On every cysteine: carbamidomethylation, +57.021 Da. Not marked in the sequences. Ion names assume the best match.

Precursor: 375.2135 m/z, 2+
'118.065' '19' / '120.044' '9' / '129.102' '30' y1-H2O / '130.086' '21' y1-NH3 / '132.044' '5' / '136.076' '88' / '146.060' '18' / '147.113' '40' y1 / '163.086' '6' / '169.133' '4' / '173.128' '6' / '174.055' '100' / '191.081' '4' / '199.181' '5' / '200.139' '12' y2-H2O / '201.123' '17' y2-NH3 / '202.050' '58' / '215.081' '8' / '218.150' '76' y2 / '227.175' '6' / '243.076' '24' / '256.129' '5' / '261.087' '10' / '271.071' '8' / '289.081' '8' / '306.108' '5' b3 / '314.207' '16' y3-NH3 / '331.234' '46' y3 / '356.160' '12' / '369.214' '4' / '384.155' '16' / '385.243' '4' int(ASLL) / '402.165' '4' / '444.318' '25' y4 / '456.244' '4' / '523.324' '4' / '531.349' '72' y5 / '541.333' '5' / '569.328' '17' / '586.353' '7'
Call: M(ox)ASLLAK, confident, 98%
Precursor mass error: -3.8 ppm; Share of listed intensity explained: 44%; Bonds covered: 5 of 6; Protein: Surfeit locus protein 6 (SURF6, O75683); Species: Homo sapiens; Measured neutral mass: 748.412 Da; Order not shown by the fragments: M1-A2

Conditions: The sample derives from Homo sapiens. Recorded for this sample: material: right atrium biopsy; clinical group: mitral valve regurgitation; fraction: 6. The proteins had been digested by trypsin. For these measurements the instrument was Q Exactive and fragmentation was done by HCD.